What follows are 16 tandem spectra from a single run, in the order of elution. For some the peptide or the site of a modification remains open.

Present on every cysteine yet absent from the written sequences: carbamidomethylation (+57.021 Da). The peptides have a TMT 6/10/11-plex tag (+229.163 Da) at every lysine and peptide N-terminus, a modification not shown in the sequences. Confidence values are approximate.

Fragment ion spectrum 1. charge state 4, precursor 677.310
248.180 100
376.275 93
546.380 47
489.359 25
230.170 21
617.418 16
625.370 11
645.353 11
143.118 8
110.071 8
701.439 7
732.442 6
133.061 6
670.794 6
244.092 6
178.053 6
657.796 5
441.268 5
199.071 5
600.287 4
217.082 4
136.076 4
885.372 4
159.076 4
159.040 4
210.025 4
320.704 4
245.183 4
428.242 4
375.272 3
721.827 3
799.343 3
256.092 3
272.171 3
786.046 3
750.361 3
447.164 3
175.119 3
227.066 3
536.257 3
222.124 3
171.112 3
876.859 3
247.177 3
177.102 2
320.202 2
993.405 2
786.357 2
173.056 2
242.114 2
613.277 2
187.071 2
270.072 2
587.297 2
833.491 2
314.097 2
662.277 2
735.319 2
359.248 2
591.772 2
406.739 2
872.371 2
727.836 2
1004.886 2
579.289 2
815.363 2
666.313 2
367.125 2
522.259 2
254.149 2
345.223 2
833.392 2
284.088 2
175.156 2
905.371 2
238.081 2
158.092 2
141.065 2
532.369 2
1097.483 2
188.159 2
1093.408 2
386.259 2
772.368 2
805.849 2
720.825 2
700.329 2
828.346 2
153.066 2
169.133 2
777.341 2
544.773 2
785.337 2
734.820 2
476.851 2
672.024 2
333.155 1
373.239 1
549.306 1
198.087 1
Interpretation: no reliable match

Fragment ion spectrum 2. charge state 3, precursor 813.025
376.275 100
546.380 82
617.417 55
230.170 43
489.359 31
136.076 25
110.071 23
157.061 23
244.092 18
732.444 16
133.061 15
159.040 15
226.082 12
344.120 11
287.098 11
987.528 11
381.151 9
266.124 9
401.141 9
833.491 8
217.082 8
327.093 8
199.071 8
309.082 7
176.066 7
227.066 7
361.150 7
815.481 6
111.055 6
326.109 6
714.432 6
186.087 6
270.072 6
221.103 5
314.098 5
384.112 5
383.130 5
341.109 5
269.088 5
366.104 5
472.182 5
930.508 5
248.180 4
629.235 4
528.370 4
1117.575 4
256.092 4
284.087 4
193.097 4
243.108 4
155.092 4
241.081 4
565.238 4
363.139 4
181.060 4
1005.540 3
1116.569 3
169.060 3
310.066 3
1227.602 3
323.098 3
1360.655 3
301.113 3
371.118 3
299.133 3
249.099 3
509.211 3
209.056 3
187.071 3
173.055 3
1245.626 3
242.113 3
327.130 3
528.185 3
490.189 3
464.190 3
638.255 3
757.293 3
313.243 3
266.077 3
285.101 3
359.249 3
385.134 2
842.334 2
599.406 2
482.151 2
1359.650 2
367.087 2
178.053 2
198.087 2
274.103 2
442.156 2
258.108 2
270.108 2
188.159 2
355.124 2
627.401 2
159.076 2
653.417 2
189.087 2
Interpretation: unidentified

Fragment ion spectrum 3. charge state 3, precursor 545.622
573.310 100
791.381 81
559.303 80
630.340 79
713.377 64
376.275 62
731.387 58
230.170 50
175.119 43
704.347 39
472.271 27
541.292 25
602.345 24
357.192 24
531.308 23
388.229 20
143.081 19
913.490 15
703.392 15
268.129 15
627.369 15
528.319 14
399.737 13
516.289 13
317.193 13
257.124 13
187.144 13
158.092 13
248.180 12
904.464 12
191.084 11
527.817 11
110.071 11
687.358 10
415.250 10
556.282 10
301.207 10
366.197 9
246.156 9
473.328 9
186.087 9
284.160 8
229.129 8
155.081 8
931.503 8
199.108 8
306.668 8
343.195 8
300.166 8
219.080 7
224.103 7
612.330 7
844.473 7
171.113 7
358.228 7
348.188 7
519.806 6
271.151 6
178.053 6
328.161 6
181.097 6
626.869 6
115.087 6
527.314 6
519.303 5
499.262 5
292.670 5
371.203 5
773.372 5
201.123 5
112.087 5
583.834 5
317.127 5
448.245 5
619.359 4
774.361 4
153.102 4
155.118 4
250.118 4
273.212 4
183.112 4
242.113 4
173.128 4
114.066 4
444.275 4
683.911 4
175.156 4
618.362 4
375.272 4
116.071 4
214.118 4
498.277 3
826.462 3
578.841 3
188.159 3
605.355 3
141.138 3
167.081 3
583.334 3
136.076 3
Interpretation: AGGGSATLSMGQAAAR (99%)
Ion assignments: 573.31 (y6); 791.38 (y8); 559.30 (b5); 630.34 (b6); 713.38 (b7-H2O); 731.39 (b7); 230.17 (intact tag); 175.12 (y1); 704.35 (y7); 472.27 (b4); 541.29 (b5-H2O); 602.35 (a6); 531.31 (a5); 388.23 (y4); 143.08 (internal-AA); 913.49 (b9-H2O); 703.39 (a7); 516.29 (y5); 317.19 (y3); 257.12 (internal-GQA); 158.09 (y1-NH3); 904.46 (y9); 191.08 (internal-SM-CO); 415.25 (b3); 556.28 (y6-NH3); 301.21 (b1); 246.16 (y2); 186.09 (internal-GQ); 229.13 (y2-NH3); 931.50 (b9); 300.17 (y3-NH3); 219.08 (internal-SM); 612.33 (b6-H2O); 844.47 (b8); 358.23 (b2); 328.16 (internal-GQAA); 115.09 (internal-AA-CO); 499.26 (y5-NH3); 371.20 (y4-NH3); 773.37 (y8-H2O); 201.12 (internal-LS); 112.09 (imm R-NH3); 317.13 (internal-MGQ); 774.36 (y8-NH3); 273.21 (a1); 183.11 (internal-LS-H2O); 173.13 (internal-LS-CO); 444.28 (a4); 214.12 (internal-AAA); 826.46 (b8-H2O)

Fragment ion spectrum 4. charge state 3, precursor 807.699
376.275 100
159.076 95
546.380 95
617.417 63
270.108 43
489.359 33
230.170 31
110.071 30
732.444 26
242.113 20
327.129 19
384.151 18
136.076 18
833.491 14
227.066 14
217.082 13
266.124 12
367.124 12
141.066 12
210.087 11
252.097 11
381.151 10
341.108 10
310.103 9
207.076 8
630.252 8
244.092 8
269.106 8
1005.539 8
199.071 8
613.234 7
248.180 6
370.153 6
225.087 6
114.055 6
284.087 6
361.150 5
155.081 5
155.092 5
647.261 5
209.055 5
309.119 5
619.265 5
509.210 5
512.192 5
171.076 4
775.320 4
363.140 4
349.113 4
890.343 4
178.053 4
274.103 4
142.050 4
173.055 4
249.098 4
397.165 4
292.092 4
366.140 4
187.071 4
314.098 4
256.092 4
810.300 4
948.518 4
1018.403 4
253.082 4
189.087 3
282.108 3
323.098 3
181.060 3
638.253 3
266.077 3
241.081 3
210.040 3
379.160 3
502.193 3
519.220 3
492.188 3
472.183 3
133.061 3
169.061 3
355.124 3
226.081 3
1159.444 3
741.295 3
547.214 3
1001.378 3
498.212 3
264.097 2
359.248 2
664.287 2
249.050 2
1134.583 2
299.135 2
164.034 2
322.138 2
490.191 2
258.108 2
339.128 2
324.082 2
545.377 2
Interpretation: unidentified

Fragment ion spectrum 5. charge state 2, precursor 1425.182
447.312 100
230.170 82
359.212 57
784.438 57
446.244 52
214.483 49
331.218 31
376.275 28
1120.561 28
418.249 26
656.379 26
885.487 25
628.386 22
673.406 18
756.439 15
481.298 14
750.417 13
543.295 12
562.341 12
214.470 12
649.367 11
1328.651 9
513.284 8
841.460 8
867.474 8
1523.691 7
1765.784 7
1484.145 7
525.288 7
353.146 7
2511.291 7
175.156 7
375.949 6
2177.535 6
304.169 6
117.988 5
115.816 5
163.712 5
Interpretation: ESPLQTPTEDGSEEPGSETSDAK (99%)
Ion assignments: 447.31 (y2); 230.17 (intact tag); 359.21 (b1); 784.44 (b5); 446.24 (b2); 331.22 (a1); 376.28 (y1); 1120.56 (y9); 418.25 (a2); 656.38 (b4); 885.49 (b6); 628.39 (a4); 756.44 (a5); 750.42 (y5); 543.30 (b3); 562.34 (y3); 649.37 (y4); 867.47 (b6-H2O); 525.29 (b3-H2O)

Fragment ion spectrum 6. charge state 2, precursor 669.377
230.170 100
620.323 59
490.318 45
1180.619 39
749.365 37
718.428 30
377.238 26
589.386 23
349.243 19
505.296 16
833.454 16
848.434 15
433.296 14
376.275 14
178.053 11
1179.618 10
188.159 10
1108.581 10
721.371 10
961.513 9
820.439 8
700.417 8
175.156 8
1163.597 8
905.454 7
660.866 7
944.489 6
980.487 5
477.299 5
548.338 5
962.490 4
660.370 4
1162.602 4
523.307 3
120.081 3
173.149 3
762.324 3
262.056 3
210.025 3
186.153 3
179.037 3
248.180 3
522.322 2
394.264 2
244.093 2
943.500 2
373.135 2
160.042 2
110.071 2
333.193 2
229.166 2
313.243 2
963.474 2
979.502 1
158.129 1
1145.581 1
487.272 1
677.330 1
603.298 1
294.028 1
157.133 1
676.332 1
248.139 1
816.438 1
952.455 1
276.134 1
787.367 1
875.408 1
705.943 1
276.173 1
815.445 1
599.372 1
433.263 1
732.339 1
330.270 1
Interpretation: FQDEVGGK (99%)
Ion assignments: 230.17 (intact tag); 620.32 (b3); 490.32 (y3); 749.37 (b4); 718.43 (y5); 377.24 (b1); 589.39 (y4); 349.24 (a1); 505.30 (b2); 833.45 (y6); 848.43 (b5); 433.30 (y2); 376.28 (y1); 721.37 (a4); 961.51 (y7); 820.44 (a5); 700.42 (y5-H2O); 905.45 (b6); 660.87 (prec-NH3²⁺); 944.49 (y7-NH3); 477.30 (a2); 660.37 (prec-H2O²⁺); 120.08 (imm F); 244.09 (internal-QD); 943.50 (y7-H2O); 373.14 (internal-QDE); 603.30 (b3-NH3); 815.45 (y6-H2O); 732.34 (b4-NH3)

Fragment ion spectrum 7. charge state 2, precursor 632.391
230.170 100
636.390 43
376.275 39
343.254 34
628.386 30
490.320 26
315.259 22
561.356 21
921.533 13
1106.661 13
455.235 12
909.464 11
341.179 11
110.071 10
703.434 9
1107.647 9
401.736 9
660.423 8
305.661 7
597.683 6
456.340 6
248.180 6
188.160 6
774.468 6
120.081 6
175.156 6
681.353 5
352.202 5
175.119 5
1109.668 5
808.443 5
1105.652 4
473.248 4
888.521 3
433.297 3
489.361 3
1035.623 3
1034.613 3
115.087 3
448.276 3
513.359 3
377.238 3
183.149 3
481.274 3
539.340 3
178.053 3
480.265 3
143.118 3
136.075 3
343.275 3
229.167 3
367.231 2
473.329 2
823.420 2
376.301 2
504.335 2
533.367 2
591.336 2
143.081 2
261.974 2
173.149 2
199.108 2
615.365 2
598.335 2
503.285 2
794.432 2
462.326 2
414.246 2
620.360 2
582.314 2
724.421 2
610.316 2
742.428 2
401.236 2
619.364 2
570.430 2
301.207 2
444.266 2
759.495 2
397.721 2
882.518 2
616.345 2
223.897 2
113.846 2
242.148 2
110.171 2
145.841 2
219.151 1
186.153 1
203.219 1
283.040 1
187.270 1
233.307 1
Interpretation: LFAAAGQK (75%) or anything else (25%)
Ion assignments: 230.17 (intact tag); 376.28 (y1); 343.25 (b1); 490.32 (b2); 315.26 (a1); 561.36 (b3); 921.53 (y7); 703.43 (b5); 774.47 (y6); 120.08 (imm F); 888.52 (b7); 504.34 (y2); 533.37 (a3); 615.37 (y4-NH3); 462.33 (a2)

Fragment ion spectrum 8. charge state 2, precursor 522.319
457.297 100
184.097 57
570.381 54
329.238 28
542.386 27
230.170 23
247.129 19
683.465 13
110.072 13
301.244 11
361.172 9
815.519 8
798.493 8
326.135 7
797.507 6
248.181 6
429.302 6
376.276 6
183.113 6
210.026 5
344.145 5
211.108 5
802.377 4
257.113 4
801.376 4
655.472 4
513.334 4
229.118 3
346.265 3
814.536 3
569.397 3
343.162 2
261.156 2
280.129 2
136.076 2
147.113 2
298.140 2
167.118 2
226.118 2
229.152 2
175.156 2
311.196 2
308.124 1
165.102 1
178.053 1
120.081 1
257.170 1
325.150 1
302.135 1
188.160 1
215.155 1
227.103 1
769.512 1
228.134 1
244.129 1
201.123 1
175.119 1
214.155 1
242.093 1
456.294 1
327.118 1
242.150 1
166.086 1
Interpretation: none found

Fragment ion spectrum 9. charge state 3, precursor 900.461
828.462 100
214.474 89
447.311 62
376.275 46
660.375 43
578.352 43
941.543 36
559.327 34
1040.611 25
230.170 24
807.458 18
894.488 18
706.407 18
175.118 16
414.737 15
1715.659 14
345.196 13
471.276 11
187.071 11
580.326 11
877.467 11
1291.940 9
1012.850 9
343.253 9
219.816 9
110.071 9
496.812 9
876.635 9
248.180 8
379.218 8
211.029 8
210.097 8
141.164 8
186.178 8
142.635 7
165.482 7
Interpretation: LTDTPAIVSTDADEM(+15.99)STQMAK (90%)
Ion assignments: 828.46 (b6); 447.31 (y2); 376.28 (y1); 660.38 (b4); 578.35 (y3); 941.54 (b7); 559.33 (b3); 1040.61 (b8); 230.17 (intact tag); 807.46 (y5); 894.49 (y6); 706.41 (y4); 345.20 (y4-NH3²⁺); 187.07 (internal-DA); 877.47 (y6-NH3); 343.25 (b1)

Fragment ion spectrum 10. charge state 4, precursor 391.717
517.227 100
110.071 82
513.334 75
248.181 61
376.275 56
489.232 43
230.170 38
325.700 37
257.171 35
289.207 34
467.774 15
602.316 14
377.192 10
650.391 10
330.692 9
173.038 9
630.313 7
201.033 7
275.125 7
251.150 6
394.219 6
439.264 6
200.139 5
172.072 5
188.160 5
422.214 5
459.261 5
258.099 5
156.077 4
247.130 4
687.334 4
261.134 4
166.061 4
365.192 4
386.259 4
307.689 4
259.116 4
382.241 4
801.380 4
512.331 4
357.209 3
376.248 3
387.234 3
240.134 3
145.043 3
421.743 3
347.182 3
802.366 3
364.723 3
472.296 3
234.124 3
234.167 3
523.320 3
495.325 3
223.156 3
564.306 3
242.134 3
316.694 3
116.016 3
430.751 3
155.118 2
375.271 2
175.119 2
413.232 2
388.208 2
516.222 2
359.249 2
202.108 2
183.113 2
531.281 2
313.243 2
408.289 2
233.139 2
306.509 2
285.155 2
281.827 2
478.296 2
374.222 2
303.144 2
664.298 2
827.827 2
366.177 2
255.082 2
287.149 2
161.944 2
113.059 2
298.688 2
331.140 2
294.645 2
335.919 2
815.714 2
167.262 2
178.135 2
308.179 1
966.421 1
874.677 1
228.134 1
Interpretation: MSQATRM(+15.99)HK (30%) or anything else (70%)
Ion assignments: 110.07 (imm H); 513.33 (y2); 376.28 (y1); 230.17 (intact tag); 257.17 (y2²⁺); 602.32 (y8²⁺); 330.69 (y3²⁺); 630.31 (b4-NH3); 459.26 (y5²⁺); 495.33 (y2-H2O); 359.25 (y1-NH3); 306.51 (y5³⁺); 298.69 (y3-CH4SO²⁺)

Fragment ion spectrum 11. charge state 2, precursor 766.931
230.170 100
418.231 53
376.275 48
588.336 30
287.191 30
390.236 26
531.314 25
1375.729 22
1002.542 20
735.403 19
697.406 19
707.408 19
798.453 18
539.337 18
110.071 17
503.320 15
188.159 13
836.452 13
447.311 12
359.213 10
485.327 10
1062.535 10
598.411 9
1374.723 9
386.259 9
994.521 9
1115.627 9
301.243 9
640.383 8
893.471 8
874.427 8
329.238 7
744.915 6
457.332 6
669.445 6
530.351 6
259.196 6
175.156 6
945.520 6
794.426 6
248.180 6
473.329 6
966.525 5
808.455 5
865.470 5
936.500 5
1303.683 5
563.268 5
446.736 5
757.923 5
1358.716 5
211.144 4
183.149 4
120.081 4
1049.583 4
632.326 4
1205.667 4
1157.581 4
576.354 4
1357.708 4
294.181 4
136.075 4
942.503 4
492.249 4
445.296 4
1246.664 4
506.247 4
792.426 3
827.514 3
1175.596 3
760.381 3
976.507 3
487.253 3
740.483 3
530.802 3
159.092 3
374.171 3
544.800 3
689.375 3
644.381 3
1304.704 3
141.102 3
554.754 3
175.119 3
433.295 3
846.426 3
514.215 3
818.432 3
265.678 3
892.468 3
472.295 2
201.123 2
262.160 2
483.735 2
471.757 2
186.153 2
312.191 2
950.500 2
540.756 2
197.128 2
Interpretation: GMLGFTGTYK (99%)
Ion assignments: 230.17 (intact tag); 418.23 (b2); 376.28 (y1); 588.34 (b4); 287.19 (b1); 390.24 (a2); 531.31 (b3); 1002.54 (y7); 735.40 (b5); 697.41 (y4); 707.41 (a5); 798.45 (y5); 539.34 (y2); 503.32 (a3); 836.45 (b6); 994.52 (b8); 1115.63 (y8); 640.38 (y3); 893.47 (b7); 259.20 (a1); 945.52 (y6); 966.53 (a8); 808.46 (a6); 757.92 (prec-H2O²⁺); 120.08 (imm F); 1157.58 (b9); 136.08 (imm Y); 1246.66 (y9); 976.51 (b8-H2O)

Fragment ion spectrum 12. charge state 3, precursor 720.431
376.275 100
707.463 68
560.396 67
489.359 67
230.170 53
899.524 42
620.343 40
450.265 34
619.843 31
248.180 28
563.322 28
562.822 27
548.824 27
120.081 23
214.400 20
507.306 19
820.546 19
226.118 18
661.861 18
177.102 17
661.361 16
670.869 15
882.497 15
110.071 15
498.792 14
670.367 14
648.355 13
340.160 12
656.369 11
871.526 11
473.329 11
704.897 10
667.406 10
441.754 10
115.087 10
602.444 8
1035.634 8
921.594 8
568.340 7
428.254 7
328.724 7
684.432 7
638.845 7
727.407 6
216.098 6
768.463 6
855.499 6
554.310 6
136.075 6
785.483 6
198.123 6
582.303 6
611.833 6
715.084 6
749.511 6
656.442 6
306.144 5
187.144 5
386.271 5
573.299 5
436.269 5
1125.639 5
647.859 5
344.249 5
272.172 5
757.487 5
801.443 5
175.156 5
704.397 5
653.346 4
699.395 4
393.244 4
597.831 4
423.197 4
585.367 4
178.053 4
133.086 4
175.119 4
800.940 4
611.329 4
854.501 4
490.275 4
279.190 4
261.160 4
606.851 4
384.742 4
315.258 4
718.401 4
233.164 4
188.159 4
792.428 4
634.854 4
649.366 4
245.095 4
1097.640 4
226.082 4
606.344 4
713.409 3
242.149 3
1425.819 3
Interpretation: RQAVTNPQNTLFAIK (99%)
Ion assignments: 376.28 (y1); 707.46 (y4); 560.40 (y3); 489.36 (y2); 230.17 (intact tag); 899.52 (b6); 620.34 (b9²⁺ M+1); 450.27 (b6²⁺); 619.84 (b9²⁺); 563.32 (b8²⁺ M+1); 562.82 (b8²⁺); 120.08 (imm F); 820.55 (y5); 226.12 (internal-PQ); 661.86 (b10-H2O²⁺ M+1); 661.36 (b10-H2O²⁺); 670.87 (b10²⁺ M+1); 882.50 (b6-NH3); 498.79 (b7²⁺); 670.37 (b10²⁺); 340.16 (internal-NPQ); 871.53 (a6); 667.41 (b4-NH3); 441.75 (b6-NH3²⁺); 1035.63 (y7); 921.59 (y6); 568.34 (b3-NH3); 684.43 (b4); 216.10 (internal-TN); 554.31 (b8-NH3²⁺); 785.48 (b5); 198.12 (internal-PQ-CO); 611.83 (b9-NH3²⁺ M+1); 656.44 (a4); 386.27 (b1); 757.49 (a5); 393.24 (b5²⁺); 585.37 (b3); 611.33 (b9-NH3²⁺); 490.28 (b7-NH3²⁺); 261.16 (internal-LF); 718.40 (b11-NH3²⁺); 233.16 (internal-LF-CO)

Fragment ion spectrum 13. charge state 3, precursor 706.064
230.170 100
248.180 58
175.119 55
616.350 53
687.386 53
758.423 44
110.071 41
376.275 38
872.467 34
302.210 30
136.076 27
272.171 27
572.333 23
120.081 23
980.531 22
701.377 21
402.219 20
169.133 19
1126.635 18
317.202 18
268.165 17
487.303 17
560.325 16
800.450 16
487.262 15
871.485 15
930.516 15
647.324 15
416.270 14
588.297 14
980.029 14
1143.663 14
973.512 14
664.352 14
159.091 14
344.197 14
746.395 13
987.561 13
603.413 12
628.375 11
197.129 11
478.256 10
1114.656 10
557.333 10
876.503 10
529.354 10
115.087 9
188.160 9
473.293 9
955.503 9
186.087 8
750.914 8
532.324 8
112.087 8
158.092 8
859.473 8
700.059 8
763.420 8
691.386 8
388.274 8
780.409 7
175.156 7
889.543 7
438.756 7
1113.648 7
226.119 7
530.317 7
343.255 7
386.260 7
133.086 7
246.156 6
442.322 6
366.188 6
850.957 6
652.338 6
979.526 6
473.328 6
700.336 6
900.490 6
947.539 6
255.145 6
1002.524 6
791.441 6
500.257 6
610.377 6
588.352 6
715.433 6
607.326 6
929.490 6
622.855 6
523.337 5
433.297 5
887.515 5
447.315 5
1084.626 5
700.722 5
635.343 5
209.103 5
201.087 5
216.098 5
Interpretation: SVAEAANTPVALVFGRER (99%)
Ion assignments: 230.17 (intact tag); 175.12 (y1); 616.35 (b4); 687.39 (b5); 758.42 (b6); 872.47 (b7); 572.33 (y10²⁺); 120.08 (imm F); 1126.64 (y10-NH3); 317.20 (b1); 268.17 (internal-PVA); 487.30 (b3); 930.52 (y8-NH3); 647.32 (y5-NH3); 416.27 (b2); 1143.66 (y10); 973.51 (b8); 664.35 (y5); 746.40 (y6-NH3); 876.50 (y7); 955.50 (b8-H2O); 750.91 (y14²⁺); 112.09 (imm R-NH3); 158.09 (y1-NH3); 859.47 (y7-NH3); 700.06 (prec-H2O³⁺); 763.42 (y6); 388.27 (a2); 438.76 (y7²⁺); 850.96 (y16²⁺); 900.49 (y17²⁺); 947.54 (y8); 500.26 (y4-NH3); 588.35 (a4); 622.86 (y11²⁺)

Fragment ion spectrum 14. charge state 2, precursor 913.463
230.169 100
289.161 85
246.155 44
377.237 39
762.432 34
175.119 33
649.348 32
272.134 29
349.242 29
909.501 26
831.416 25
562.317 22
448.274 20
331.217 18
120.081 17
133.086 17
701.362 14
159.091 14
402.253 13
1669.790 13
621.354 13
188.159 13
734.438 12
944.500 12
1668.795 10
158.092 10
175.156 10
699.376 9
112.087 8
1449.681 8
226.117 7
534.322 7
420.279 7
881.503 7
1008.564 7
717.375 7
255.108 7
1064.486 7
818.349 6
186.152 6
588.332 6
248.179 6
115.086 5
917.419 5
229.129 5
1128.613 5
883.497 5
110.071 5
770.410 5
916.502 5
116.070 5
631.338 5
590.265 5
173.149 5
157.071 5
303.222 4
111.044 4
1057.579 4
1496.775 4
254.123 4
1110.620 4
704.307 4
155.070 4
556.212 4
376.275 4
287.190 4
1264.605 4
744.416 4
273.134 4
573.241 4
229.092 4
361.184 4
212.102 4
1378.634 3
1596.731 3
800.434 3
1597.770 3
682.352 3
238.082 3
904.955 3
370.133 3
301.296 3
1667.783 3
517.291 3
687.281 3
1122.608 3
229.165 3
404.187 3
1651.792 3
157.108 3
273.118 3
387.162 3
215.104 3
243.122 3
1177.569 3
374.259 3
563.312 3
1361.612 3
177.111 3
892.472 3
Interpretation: FANSLFVNNWDNR (99%)
Ion assignments: 230.17 (intact tag); 289.16 (y2); 377.24 (b1); 762.43 (b5); 175.12 (y1); 649.35 (b4); 272.13 (y2-NH3); 349.24 (a1); 909.50 (b6); 562.32 (b3); 448.27 (b2); 120.08 (imm F); 159.09 (imm W); 621.35 (a4); 734.44 (a5); 158.09 (y1-NH3); 112.09 (imm R-NH3); 1449.68 (y12); 534.32 (a3); 420.28 (a2); 881.50 (a6); 1008.56 (b7); 255.11 (internal-ANS-H2O); 1064.49 (y8); 818.35 (y6); 917.42 (y7); 631.34 (b4-H2O); 590.27 (y4); 704.31 (y5); 1264.61 (y10); 744.42 (b5-H2O); 573.24 (y4-NH3); 229.09 (internal-NN); 1378.63 (y11); 687.28 (y5-NH3); 1122.61 (b8); 404.19 (y3); 1651.79 (b12); 157.11 (y1-H2O); 273.12 (internal-ANS); 387.16 (y3-NH3); 1177.57 (y9); 1361.61 (y11-NH3); 892.47 (b6-NH3)
Apparently also in the isolation window: TAWENIIAPQLDAR, charge 2, m/z 914.00; its peaks: 246.16 (y2); 361.18 (y3); 402.25 (b2); 588.33 (b3); 699.38 (y6); 717.38 (b4); 770.41 (y7); 831.42 (b5); 883.50 (y8); 944.50 (b6); 1057.58 (b7); 1110.62 (y10); 1128.61 (b8); 1496.78 (y13)

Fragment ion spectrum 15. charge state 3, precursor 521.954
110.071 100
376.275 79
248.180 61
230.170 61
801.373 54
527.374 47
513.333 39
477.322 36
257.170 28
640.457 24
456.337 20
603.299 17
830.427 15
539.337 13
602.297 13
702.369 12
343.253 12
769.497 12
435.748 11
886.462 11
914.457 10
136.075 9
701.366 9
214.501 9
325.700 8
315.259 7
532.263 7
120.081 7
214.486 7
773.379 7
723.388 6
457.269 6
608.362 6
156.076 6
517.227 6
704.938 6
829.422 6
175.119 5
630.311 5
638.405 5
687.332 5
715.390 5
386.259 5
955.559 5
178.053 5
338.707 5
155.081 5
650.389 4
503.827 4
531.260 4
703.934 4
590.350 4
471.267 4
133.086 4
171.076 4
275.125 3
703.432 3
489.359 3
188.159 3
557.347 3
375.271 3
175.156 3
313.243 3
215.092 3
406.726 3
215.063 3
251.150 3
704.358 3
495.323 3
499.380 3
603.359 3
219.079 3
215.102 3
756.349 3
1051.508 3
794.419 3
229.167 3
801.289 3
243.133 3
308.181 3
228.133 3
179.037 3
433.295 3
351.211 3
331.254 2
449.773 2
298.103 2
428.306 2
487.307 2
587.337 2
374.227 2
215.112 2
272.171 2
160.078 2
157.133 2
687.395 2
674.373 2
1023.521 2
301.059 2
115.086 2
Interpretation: no reliable match

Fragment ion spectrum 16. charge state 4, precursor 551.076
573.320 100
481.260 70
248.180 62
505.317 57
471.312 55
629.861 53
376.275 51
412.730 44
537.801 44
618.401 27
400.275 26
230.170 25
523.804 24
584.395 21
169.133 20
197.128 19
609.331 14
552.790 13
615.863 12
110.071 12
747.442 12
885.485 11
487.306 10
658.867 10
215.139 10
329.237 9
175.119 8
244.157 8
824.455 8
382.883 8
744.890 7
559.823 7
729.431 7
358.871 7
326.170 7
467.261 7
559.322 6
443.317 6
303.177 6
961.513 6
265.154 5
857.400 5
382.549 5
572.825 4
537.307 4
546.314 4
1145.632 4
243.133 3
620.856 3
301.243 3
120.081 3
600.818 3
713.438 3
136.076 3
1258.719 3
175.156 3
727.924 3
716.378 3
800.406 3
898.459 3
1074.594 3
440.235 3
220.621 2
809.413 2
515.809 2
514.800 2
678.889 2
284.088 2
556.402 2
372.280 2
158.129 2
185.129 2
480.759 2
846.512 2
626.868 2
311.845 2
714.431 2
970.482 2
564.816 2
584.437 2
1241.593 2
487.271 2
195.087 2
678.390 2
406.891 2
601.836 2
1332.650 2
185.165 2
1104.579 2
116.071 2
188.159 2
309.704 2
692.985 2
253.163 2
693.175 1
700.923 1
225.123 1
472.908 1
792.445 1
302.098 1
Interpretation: AVSDADRQRILELEK (45%) or anything else (55%)
Ion assignments: 505.32 (y2); 376.28 (y1); 618.40 (y3); 400.28 (b2); 230.17 (intact tag); 609.33 (b14³⁺); 747.44 (y4); 487.31 (b3); 244.16 (y2-H2O²⁺); 729.43 (y4-H2O); 372.28 (a2); 309.70 (y3²⁺); 253.16 (y2²⁺); 302.10 (internal-DAD)

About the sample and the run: Protein digestion was performed with trypsin.